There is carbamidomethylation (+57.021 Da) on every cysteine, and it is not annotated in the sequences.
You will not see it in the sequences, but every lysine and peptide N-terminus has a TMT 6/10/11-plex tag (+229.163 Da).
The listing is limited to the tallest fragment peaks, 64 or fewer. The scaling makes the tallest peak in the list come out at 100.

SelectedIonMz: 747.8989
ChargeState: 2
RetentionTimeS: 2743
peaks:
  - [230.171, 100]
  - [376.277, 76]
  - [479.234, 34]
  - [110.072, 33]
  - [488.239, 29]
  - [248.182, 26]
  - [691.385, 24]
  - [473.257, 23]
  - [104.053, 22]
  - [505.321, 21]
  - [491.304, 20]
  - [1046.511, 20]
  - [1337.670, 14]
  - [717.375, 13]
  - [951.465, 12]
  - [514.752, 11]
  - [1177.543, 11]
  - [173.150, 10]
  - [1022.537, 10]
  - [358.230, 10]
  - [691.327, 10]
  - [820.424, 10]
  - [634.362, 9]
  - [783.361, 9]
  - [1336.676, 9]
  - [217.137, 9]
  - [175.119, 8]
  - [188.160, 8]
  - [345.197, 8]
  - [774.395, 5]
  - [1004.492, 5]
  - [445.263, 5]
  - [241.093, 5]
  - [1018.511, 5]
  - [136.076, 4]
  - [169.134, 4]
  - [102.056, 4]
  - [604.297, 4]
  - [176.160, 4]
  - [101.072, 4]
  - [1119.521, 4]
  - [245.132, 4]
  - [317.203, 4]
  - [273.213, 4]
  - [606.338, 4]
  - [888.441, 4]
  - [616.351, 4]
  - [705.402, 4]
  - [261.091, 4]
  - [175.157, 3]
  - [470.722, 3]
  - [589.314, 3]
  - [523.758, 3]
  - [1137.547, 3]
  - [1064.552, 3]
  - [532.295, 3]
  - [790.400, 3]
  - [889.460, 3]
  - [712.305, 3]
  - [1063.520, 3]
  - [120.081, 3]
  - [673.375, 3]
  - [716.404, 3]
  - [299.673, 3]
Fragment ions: M immonium = 104.053 | whole tag = 230.171 | b2 = 358.230 | y1 = 376.277 | a3 = 445.263 | b3 = 473.257 | y2 = 491.304 | y3-17 = 589.314 | b4 = 604.297 | y3 = 606.338 | b5 = 691.327 | y4 = 705.402 | b6 = 790.400 | b7 = 889.460 | b8 = 1004.492 | y7 = 1022.537 | b9 = 1119.521
Best hit: GADMSVVDDK (confidence 99%)
Modifications: only the fixed ones
Elemental formula: C57[13C]8H109N13[15N]2O22S
Calculated mass: 1493.7801 Da
Bonds covered: 8 of 9
From protein: Ankyrin repeat and FYVE domain containing 1 (ANKFY1, I3KLT0)
Taxon: Oreochromis niloticus
Neutral mass: 1493.783 Da
Stretches of unproven order: G1-A2

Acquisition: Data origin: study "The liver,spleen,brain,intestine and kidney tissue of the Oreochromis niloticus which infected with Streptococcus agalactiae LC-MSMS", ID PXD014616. Sample: Oreochromis niloticus niloticus. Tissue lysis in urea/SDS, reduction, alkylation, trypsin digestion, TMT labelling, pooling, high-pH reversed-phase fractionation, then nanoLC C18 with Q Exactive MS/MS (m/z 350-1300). Conditions of this sample: fraction: 5. Digestion was done with trypsin. For these measurements the instrument was Q Exactive and fragmentation was done by HCD.